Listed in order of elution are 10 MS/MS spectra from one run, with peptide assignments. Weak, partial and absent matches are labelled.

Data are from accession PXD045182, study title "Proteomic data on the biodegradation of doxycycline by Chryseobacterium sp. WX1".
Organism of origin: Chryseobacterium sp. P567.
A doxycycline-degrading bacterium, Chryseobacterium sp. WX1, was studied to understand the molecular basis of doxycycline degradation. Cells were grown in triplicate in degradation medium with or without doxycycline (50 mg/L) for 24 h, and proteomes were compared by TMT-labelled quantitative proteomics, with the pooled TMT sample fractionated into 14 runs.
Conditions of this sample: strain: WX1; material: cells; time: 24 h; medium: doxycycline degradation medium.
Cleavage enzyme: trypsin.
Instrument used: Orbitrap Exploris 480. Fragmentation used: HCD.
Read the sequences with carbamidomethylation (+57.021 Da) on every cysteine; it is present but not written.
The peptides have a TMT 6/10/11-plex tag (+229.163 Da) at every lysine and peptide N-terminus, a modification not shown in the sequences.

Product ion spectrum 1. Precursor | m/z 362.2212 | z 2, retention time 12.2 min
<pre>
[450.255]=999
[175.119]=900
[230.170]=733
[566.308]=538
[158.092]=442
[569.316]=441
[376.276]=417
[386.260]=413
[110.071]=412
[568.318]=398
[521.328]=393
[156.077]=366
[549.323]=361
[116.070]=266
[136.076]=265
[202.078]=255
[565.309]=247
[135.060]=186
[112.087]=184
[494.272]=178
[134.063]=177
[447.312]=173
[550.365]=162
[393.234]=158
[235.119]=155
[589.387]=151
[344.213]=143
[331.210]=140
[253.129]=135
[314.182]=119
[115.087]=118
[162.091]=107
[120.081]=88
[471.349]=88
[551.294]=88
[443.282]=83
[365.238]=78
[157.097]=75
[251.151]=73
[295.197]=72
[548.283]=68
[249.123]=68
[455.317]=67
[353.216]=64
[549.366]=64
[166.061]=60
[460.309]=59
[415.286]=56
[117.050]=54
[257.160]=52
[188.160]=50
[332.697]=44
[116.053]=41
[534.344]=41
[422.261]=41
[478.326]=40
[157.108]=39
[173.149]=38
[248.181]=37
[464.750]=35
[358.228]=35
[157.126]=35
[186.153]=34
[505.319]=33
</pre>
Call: unknown

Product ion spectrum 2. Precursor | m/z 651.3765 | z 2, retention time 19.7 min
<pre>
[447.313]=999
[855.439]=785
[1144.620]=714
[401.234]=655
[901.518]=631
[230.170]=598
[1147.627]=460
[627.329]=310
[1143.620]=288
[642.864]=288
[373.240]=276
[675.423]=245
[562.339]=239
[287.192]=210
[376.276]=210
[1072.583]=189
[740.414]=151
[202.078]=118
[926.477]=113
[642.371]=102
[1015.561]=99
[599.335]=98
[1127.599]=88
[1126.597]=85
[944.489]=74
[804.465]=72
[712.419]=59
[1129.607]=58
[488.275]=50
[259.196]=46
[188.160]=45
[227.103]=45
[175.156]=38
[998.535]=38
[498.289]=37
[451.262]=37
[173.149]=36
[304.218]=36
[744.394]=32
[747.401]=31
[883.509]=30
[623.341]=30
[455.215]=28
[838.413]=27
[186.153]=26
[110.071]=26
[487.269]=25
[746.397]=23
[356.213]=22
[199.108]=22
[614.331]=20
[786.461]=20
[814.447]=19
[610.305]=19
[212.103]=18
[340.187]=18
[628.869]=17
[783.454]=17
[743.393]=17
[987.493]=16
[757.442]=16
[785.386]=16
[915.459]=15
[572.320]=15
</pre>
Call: GNPEEVAK 60% or another sequence or form 40%
Fragment annotation: 376.276 -> y1 | 447.313 -> y2 | 675.423 -> y4 | 804.465 -> y5 | 901.518 -> y6 | 451.262 -> y6^2+ | 1015.561 -> y7 | 287.192 -> b1 | 401.234 -> b2 | 498.289 -> b3 | 627.329 -> b4 | 855.439 -> b6 | 926.477 -> b7 | 786.461 -> y5-18 | 883.509 -> y6-18 | 998.535 -> y7-17 | 610.305 -> b4-17 | 838.413 -> b6-17 | 259.196 -> a1 | 373.240 -> a2 | 599.335 -> a4 | 642.371 -> precursor-18^2+ | 642.864 -> precursor-17^2+ | 199.108 -> int PE-28 | 212.103 -> int NP | 227.103 -> int PE | 455.215 -> int PEEV | 230.170 -> whole tag

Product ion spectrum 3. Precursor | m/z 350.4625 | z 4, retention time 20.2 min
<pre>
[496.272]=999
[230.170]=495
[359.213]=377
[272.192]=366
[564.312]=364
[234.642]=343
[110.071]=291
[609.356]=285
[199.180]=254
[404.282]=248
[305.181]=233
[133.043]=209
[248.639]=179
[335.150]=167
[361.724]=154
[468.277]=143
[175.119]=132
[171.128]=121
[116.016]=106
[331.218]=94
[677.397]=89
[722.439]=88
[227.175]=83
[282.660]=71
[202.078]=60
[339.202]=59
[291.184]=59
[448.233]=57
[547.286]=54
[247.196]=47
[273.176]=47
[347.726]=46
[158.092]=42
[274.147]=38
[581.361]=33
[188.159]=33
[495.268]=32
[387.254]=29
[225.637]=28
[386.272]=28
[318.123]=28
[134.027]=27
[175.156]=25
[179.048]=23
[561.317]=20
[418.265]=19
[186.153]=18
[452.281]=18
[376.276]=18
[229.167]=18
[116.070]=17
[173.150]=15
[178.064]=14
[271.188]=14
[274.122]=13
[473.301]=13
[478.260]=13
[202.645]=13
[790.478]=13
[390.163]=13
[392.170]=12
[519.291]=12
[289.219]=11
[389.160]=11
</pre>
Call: no peptide assigned

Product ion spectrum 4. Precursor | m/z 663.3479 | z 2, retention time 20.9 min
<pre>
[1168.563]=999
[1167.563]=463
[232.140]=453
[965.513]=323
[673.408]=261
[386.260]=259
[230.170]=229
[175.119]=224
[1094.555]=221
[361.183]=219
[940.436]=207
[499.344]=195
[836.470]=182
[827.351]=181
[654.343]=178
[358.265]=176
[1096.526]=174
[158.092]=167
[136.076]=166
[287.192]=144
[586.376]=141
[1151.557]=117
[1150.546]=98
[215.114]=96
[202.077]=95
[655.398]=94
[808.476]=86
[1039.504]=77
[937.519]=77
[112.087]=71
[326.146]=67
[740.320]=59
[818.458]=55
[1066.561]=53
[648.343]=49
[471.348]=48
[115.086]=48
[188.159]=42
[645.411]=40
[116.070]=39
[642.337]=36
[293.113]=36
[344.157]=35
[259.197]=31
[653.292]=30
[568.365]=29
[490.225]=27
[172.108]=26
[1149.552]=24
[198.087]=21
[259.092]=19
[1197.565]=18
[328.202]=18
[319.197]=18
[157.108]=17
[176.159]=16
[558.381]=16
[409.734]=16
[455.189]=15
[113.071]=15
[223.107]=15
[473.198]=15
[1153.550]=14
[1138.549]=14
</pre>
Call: GVISSYEEGR 99%
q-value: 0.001
Fragment annotation: 175.119 -> y1 | 232.140 -> y2 | 361.183 -> y3 | 490.225 -> y4 | 653.292 -> y5 | 740.320 -> y6 | 827.351 -> y7 | 940.436 -> y8 | 1039.504 -> y9 | 287.192 -> b1 | 386.260 -> b2 | 499.344 -> b3 | 586.376 -> b4 | 673.408 -> b5 | 836.470 -> b6 | 965.513 -> b7 | 1094.555 -> b8 | 157.108 -> y1-18 | 158.092 -> y1-17 | 215.114 -> y2-17 | 344.157 -> y3-17 | 473.198 -> y4-17 | 568.365 -> b4-18 | 655.398 -> b5-18 | 818.458 -> b6-18 | 259.197 -> a1 | 358.265 -> a2 | 471.348 -> a3 | 558.381 -> a4 | 645.411 -> a5 | 808.476 -> a6 | 937.519 -> a7 | 1066.561 -> a8 | 654.343 -> precursor-18^2+ | 259.092 -> int EE | 293.113 -> int YE | 112.087 -> imm. R-17 | 136.076 -> imm. Y | 230.170 -> whole tag

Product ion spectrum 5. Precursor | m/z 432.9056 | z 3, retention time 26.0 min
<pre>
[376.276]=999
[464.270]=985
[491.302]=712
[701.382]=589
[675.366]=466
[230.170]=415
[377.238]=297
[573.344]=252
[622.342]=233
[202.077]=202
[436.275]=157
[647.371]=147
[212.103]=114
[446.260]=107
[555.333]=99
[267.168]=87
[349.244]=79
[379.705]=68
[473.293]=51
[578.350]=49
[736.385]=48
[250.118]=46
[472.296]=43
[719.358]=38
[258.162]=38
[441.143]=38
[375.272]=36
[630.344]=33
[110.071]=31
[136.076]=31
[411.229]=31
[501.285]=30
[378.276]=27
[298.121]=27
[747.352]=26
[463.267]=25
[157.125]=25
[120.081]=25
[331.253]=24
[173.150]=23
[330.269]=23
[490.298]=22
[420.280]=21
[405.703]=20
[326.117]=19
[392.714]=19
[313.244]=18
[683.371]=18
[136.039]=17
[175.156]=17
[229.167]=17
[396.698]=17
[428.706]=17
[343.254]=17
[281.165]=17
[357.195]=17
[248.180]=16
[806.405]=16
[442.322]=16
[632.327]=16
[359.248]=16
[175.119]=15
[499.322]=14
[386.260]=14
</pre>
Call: FSPNMDK 95%
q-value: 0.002
Fragment annotation: 376.276 -> y1 | 491.302 -> y2 | 622.342 -> y3 | 736.385 -> y4 | 377.238 -> b1 | 464.270 -> b2 | 675.366 -> b4 | 806.405 -> b5 | 359.248 -> y1-17 | 473.293 -> y2-18 | 719.358 -> y4-17 | 446.260 -> b2-18 | 349.244 -> a1 | 436.275 -> a2 | 647.371 -> a4 | 212.103 -> int PN | 120.081 -> imm. F | 230.170 -> whole tag

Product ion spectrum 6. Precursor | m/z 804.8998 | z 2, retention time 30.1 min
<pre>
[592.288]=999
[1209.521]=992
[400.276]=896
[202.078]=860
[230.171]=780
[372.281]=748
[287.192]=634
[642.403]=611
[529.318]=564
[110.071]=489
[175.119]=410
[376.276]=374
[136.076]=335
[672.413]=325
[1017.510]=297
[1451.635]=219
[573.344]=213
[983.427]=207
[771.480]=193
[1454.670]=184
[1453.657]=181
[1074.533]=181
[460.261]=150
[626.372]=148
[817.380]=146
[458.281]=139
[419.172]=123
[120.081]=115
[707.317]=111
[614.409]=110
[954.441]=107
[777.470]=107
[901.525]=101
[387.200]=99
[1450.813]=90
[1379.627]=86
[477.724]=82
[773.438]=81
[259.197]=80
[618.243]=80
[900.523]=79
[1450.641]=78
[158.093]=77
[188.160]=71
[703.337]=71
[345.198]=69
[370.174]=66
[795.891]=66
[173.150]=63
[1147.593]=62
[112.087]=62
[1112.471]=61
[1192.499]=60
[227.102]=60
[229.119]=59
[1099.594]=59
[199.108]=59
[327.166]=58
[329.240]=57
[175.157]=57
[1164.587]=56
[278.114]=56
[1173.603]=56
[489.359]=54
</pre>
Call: GIPEFEDGVCTR 99%
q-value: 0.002
Fragment annotation: 175.119 -> y1 | 592.288 -> y5 | 707.317 -> y6 | 983.427 -> y8 | 1112.471 -> y9 | 1209.521 -> y10 | 287.192 -> b1 | 400.276 -> b2 | 626.372 -> b4 | 773.438 -> b5 | 1017.510 -> b7 | 1074.533 -> b8 | 1173.603 -> b9 | 158.093 -> y1-17 | 419.172 -> y3-17 | 1192.499 -> y10-17 | 259.197 -> a1 | 372.281 -> a2 | 795.891 -> precursor-18^2+ | 199.108 -> int PE-28 | 227.102 -> int PE | 618.243 -> int PEFED | 112.087 -> imm. R-17 | 120.081 -> imm. F | 230.171 -> whole tag

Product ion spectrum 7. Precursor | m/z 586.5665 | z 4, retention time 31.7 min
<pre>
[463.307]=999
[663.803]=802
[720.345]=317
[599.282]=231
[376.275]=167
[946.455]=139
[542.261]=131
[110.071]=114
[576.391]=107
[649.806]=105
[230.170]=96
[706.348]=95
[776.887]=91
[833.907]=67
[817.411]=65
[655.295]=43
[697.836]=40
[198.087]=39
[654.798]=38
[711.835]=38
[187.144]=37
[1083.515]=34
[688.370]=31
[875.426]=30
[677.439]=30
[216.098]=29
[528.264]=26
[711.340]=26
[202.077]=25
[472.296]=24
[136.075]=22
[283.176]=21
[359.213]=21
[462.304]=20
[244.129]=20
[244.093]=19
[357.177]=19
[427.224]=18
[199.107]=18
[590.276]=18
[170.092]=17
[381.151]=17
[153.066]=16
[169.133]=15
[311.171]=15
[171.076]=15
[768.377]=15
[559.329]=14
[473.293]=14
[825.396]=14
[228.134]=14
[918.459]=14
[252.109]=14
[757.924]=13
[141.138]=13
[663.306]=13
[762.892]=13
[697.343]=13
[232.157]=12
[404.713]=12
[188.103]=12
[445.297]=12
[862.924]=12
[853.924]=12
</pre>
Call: no peptide assigned

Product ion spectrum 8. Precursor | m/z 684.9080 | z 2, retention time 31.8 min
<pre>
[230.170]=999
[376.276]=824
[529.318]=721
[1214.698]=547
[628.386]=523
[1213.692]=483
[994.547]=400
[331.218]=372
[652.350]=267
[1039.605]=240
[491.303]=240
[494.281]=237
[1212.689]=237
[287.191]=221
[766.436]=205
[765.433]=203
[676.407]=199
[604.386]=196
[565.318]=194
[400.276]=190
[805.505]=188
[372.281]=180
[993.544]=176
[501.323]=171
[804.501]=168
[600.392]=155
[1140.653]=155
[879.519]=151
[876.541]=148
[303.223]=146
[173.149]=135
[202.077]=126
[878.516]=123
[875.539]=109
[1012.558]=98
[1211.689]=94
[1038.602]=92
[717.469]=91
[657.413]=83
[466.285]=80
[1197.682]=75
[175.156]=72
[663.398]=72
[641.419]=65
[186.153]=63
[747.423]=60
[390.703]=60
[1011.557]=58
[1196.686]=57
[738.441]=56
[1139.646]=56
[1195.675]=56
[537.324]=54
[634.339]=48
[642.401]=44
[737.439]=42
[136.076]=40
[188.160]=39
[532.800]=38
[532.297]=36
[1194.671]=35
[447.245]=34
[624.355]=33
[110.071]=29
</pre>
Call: TYASLIDK 98%
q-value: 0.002
Fragment annotation: 376.276 -> y1 | 491.303 -> y2 | 604.386 -> y3 | 717.469 -> y4 | 804.501 -> y5 | 875.539 -> y6 | 1038.602 -> y7 | 331.218 -> b1 | 494.281 -> b2 | 565.318 -> b3 | 652.350 -> b4 | 765.433 -> b5 | 878.516 -> b6 | 993.544 -> b7 | 634.339 -> b4-18 | 747.423 -> b5-18 | 303.223 -> a1 | 466.285 -> a2 | 537.324 -> a3 | 624.355 -> a4 | 737.439 -> a5 | 136.076 -> imm. Y | 230.170 -> whole tag

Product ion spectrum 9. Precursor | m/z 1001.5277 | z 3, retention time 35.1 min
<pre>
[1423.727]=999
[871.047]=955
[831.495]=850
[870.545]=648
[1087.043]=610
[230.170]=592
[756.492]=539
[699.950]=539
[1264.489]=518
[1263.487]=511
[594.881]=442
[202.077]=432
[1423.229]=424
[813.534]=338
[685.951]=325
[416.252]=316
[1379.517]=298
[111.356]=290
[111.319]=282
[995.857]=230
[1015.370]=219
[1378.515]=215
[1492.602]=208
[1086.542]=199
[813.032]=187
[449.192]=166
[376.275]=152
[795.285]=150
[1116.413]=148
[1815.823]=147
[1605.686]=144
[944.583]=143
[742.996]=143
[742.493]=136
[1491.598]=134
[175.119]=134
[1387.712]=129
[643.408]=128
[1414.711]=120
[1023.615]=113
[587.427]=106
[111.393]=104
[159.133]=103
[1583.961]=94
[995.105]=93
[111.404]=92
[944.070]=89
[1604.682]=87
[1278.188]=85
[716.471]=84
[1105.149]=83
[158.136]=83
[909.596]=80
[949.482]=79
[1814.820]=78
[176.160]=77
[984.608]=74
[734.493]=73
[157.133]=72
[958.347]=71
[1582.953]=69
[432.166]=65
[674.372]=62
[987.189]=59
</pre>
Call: KEDKPILIDFTGYGCENCR 99%
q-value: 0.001
Fragment annotation: 175.119 -> y1 | 449.192 -> y3 | 795.285 -> y6 | 958.347 -> y7 | 1015.370 -> y8 | 1116.413 -> y9 | 1263.487 -> y10 | 1378.515 -> y11 | 1491.598 -> y12 | 1604.682 -> y13 | 1814.820 -> y15 | 1086.542 -> y16^2+ | 587.427 -> b1 | 716.471 -> b2 | 831.495 -> b3 | 416.252 -> b3^2+ | 594.881 -> b4^2+ | 643.408 -> b5^2+ | 699.950 -> b6^2+ | 756.492 -> b7^2+ | 813.032 -> b8^2+ | 870.545 -> b9^2+ | 432.166 -> y3-17 | 995.857 -> precursor-17^3+ | 230.170 -> whole tag | 813.534 -> b8^2+ iso1 | 871.047 -> b9^2+ iso1 | 1264.489 -> y10 iso1 | 1379.517 -> y11 iso1 | 1492.602 -> y12 iso1 | 1605.686 -> y13 iso1 | 1815.823 -> y15 iso1

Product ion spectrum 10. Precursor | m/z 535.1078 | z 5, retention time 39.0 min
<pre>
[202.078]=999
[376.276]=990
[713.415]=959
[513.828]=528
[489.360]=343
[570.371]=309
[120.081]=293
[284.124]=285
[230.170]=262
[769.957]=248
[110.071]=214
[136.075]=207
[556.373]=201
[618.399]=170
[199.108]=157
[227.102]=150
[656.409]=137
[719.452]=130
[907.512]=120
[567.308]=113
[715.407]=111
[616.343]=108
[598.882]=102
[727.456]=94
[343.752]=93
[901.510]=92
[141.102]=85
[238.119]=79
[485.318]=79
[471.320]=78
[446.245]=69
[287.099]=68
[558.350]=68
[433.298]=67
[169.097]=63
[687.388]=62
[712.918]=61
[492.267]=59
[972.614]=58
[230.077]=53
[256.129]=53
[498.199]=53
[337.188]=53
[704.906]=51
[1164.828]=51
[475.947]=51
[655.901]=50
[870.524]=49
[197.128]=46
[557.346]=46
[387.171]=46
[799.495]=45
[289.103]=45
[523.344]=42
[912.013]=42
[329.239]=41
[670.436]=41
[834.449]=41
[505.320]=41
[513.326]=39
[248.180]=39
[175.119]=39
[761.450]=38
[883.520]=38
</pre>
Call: VKPWGIGNDLPEGMTEIK 99%
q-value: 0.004
Fragment annotation: 376.276 -> y1 | 489.360 -> y2 | 618.399 -> y3 | 719.452 -> y4 | 907.512 -> y6 | 567.308 -> y8^2+ | 329.239 -> b1 | 343.752 -> b2^2+ | 485.318 -> b4^2+ | 513.828 -> b5^2+ | 570.371 -> b6^2+ | 598.882 -> b7^2+ | 655.901 -> b8^2+ | 713.415 -> b9^2+ | 769.957 -> b10^2+ | 505.320 -> b5-17^2+ | 704.906 -> b9-17^2+ | 761.450 -> b10-17^2+ | 199.108 -> int PE-28 | 227.102 -> int PE | 230.077 -> int ND | 284.124 -> int PEG | 287.099 -> int GND | 230.170 -> whole tag